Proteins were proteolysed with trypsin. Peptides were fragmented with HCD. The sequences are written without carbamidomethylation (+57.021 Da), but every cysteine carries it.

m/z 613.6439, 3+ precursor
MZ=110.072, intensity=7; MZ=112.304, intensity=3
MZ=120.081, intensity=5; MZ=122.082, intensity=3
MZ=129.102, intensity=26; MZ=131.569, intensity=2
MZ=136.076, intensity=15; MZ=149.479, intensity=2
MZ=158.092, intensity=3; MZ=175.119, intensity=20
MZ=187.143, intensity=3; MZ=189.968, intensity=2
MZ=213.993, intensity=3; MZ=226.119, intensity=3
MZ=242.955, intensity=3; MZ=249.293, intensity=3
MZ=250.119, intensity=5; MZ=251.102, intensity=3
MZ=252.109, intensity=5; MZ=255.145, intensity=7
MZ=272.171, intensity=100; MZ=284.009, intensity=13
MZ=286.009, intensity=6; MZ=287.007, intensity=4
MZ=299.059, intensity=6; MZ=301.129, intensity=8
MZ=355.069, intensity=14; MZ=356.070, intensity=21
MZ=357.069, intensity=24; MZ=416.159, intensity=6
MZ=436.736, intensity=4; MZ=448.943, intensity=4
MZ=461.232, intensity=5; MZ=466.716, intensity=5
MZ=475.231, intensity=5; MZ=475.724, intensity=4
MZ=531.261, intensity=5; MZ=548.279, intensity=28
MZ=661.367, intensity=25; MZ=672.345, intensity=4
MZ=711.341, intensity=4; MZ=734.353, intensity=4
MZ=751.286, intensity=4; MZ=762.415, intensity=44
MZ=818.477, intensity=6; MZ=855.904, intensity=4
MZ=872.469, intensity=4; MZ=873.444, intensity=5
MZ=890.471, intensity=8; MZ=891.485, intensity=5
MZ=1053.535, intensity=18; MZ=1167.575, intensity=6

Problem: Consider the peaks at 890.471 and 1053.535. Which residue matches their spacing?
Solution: The gap amounts to 163.064; the matching residue is tyrosine (Y) at residue mass 163.063.

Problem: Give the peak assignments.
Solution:
- 175.119: y1
- 272.171: y2
- 548.279: y4
- 661.367: y5
- 762.415: y6
- 890.471: y7
- 1053.535: y8
- 1167.575: y9
- 734.353: y11(2+)
- 855.904: y13(2+)
- 129.102: b2(2+)
- 672.345: b5
- 475.231: b7(2+)
- 158.092: y1-NH3
- 255.145: y2-NH3
- 531.261: y4-NH3
- 872.469: y7-H2O
- 873.444: y7-NH3
- 436.736: y7-H2O(2+)
- 466.716: b7-NH3(2+)
- 711.341: b11-NH3(2+)
- 252.109: int HN
- 301.129: int YH
- 416.159: int DYH
- 110.072: Imm-H
- 120.081: Imm-F
- 136.076: Imm-Y

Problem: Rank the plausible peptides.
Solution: {"KKDYHNYQTLFEPR": "near certain, 99%"}